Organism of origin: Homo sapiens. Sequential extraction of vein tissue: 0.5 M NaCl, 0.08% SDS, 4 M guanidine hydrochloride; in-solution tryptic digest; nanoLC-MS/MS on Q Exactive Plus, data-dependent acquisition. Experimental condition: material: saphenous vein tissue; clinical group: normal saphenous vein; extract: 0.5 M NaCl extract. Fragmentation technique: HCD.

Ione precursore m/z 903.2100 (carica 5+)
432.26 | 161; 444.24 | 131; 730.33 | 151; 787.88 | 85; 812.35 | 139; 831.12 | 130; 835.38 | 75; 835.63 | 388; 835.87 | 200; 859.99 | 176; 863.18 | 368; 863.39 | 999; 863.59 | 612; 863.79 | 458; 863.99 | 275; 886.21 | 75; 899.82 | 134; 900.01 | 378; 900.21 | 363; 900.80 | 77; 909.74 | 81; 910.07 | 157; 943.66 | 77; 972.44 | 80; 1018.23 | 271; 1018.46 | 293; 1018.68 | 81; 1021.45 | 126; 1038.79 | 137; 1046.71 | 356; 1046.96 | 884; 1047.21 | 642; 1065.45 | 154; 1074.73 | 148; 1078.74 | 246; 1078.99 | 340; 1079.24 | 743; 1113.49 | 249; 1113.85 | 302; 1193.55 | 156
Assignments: 432.26 -> y3 +KER, 1065.45 -> y8, 1193.55 -> y9 +K, 730.33 -> y11++ +HE, 909.74 -> y22+++, 1113.49 -> y27+++, 444.24 -> b4, 1018.46 -> b27+++, 899.82 -> precursor-NH3^5, 900.01 -> precursor-NH3^5 iso1, 900.21 -> precursor-NH3^5 iso2
Candidate sequences:
#1 SLKN[Deamidated]GQISSEEPKQEEEREQGSDEISHHEKMEEEDKER | 50%
Measured neutral mass: 4511.014 Da